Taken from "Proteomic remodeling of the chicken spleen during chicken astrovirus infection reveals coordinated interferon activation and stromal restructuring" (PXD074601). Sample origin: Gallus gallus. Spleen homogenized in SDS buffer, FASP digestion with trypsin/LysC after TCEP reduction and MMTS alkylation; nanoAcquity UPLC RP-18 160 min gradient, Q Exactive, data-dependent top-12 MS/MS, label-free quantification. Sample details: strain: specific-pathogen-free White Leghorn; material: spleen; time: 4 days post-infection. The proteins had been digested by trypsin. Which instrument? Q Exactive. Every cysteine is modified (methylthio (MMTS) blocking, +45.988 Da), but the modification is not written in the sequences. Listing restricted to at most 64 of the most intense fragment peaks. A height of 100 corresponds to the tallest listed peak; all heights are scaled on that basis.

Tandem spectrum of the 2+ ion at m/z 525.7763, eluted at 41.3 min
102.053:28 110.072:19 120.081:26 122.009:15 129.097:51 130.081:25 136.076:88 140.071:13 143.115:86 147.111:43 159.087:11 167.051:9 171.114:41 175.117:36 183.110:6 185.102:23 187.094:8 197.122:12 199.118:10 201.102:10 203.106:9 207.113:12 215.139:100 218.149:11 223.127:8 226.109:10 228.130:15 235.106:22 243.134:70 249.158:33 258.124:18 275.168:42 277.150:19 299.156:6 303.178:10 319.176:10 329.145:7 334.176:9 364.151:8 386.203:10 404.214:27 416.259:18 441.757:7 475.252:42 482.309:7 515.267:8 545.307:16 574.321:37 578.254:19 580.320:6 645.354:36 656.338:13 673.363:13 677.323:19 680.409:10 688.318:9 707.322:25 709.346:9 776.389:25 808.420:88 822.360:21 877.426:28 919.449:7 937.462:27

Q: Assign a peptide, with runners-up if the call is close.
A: {"IEYAVAEGAK": "99%"}

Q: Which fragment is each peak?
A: 147.111 [y1], 218.149 [y2], 275.168 [y3], 404.214 [y4], 475.252 [y5], 574.321 [y6], 645.354 [y7], 808.420 [y8], 937.462 [y9], 243.134 [b2], 776.389 [b7], 386.203 [y4-18], 919.449 [y9-18], 215.139 [a2], 171.114 [internal-AV], 207.113 [internal-YA-28], 235.106 [internal-YA], 329.145 [internal-AEGA], 334.176 [internal-YAV], 364.151 [internal-EYA], 102.053 [immonium E], 136.076 [immonium Y]

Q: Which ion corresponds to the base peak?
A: The signal at m/z 215.139 is annotated a2: the first 2 residues (IE), charge 1+, minus CO.

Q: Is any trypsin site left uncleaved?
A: Missed sites: 0.